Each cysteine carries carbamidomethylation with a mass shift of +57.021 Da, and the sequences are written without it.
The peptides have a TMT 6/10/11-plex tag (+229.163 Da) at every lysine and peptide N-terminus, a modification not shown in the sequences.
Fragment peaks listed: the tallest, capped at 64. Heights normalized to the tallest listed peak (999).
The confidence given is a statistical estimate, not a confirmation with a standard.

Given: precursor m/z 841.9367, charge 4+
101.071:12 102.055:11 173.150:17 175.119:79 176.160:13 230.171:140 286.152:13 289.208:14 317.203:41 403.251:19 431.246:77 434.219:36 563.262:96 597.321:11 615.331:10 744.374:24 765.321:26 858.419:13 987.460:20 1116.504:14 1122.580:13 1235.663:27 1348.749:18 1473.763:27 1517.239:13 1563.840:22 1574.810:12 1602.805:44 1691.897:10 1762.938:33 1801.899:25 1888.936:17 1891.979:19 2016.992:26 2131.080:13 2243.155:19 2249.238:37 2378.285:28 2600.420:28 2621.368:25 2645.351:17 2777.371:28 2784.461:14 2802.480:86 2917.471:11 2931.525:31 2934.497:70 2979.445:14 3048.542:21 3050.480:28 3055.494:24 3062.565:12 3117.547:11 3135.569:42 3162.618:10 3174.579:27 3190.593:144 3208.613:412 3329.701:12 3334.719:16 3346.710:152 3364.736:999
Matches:
1. SNPSENEEKEAQSQLIKSDEMQR | high, 99%
Mods: only the fixed ones
Chemical formula: C131[13C]12H237N36[15N]3O51S
Theoretical neutral mass: 3363.7185 Da
Precursor error: -0.2 ppm
Bonds covered: 20 of 22
Precursor neutral mass: 3363.718 Da
Peak labels: 101.071 immonium Q | 102.055 immonium E | 175.119 y1 | 230.171 whole tag | 286.152 y2-NH3 | 289.208 a1 | 317.203 b1 | 403.251 a2 | 431.246 b2 | 434.219 y3 | 563.262 y4 | 597.321 b4-H2O | 615.331 b4 | 744.374 b5 | 765.321 y6 | 858.419 b6 | 987.460 b7 | 1116.504 b8 | 1122.580 y7 | 1235.663 y8 | 1348.749 y9 | 1473.763 b9 | 1563.840 y11 | 1574.810 a10 | 1602.805 b10 | 1691.897 y12 | 1762.938 y13 | 1801.899 b12 | 1888.936 b13 | 1891.979 y14 | 2016.992 b14 | 2243.155 b16 | 2249.238 y15 | 2378.285 y16 | 2600.420 b17 | 2621.368 y18 | 2784.461 b19-H2O | 2802.480 b19 | 2917.471 y21-NH3 | 2931.525 b20 | 2934.497 y21 | 3048.542 y22 | 3062.565 b21 | 3364.736 precursor

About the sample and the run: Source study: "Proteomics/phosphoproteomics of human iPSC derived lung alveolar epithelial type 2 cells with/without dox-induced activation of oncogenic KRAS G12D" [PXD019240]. Origin (species): Homo sapiens. The sample: strain: iPSC line with NKX2-1 GFP and SFTPC tdTomato reporters; material: iPSC-derived alveolar epithelial type 2 cells; genotype: doxycycline-inducible KRAS G12D in AAVS1; extract: whole proteome; tmt mix: doxycycline vs vehicle. Digestion was done with trypsin. MS used: Q Exactive HF-X. Fragment peaks have been charge-reduced to 1+ wherever their charge could be determined.